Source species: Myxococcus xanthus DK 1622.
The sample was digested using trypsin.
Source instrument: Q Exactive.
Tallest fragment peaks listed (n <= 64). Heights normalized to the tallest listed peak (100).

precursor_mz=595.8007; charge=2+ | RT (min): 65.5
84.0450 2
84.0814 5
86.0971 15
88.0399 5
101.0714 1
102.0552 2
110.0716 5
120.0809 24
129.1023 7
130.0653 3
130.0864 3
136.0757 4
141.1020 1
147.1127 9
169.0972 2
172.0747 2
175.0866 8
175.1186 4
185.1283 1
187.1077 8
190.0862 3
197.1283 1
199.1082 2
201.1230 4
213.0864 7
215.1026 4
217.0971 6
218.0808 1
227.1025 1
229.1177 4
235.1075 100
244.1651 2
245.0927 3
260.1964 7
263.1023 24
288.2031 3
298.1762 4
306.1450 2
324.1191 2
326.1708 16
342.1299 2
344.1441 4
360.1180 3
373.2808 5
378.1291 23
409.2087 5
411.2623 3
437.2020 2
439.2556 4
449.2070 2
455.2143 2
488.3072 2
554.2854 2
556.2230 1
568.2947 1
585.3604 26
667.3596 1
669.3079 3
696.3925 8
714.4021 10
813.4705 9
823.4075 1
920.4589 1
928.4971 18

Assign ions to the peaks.
y1+ +K	147.1127
y2+ +I	260.1964
y3+ +I	373.2808
y4+ +D	488.3072
y5+ +P	585.3604
y6+ +E	714.4021
y7+ +V	813.4705
y8+ +D	928.4971
b2+ +DF	263.1023
b3+ +D	378.1291
y1-H2O+	129.1023
y1-NH3+	130.0864
y6-H2O+	696.3925
b2-H2O+	245.0927
b3-H2O+	360.1180
a1+	88.0399
a2+	235.1075
DV-CO internal	187.1077
EP-CO internal	199.1082
VE-CO internal	201.1230
PD internal	213.0864
DV internal	215.1026
EP internal	227.1025
VE internal	229.1177
EPD-H2O internal	324.1191
VEP internal	326.1708
EPD internal	342.1299
DVE internal	344.1441
PDII internal	439.2556
EPDI internal	455.2143
E-H2O immonium	84.0450
K-NH3 immonium	84.0814
L/I immonium	86.0971
E immonium	102.0552
F immonium	120.0809

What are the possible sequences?
DFDVEPDIIK
Est. probability: 99%

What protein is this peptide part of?
Type IV pilus assembly ATPase PilB (pilB, Q1D098), residues 66 to 75.

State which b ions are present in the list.
b2 and b3.

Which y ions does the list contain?
y1, y2, y3, y4, y5, y6, y7 and y8.

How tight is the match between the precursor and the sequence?
Calculated m/z: 595.8006; error: +0.1 ppm.